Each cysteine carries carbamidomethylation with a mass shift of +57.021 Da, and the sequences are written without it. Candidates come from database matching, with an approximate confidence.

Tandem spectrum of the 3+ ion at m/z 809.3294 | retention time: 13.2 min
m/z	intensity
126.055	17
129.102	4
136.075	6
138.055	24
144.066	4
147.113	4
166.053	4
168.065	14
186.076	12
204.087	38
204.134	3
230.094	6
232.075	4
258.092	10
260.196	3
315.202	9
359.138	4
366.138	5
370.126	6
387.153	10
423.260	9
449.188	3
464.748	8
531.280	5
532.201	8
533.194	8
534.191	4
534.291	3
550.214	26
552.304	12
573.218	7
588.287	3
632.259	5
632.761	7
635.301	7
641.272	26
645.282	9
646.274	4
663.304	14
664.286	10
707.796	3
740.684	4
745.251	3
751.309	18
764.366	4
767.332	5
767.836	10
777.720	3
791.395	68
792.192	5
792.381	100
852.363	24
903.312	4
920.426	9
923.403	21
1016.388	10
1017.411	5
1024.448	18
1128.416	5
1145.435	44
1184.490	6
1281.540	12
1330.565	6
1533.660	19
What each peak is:
| m/z | ion |
|---|---|
| 449.188 | y3 |
| 664.286 | y5 |
| 751.309 | y6 |
| 852.363 | y7 |
| 923.403 | y8 |
| 1024.448 | y9 |
| 1184.490 | y10 |
| 1281.540 | y11 |
| 641.272 | y11 2+ |
| 232.075 | b2 |
| 745.251 | b6 |
| 903.312 | b8 |
| 1016.388 | b9 |
| 1145.435 | b10 |
| 573.218 | b10 2+ |
| 646.274 | y5-H2O |
| 632.259 | y11-H2O 2+ |
| 632.761 | y11-NH3 2+ |
| 359.138 | internal PCT |
Rank 1: CASCEHGTLEPCTATSNTNCR
Match probability: 99%
Could also be: none
Chemical formula: C91H148N32O38S4
Calculated monoisotopic mass: 2424.9515 Da
Mass error: +6.1 ppm
Matched intensity: 30%
Bond coverage: 12 of 20
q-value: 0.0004
Species: Mus musculus
Residues whose order the peaks leave open: C1-A2, S3-H6, G7-T8, N17-T18, N19-R21

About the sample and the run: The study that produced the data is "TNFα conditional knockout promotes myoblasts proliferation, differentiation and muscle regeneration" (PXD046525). The sample comes from Mus musculus. Experimental condition: material: primary myoblasts; genotype: floxed control (Tnf flox); time: 2 days differentiation; extract: cytoplasmic protein fraction. The proteins underwent trypsin digestion. The mass spectrometer used was Orbitrap Exploris 480, with HCD as the fragmentation method.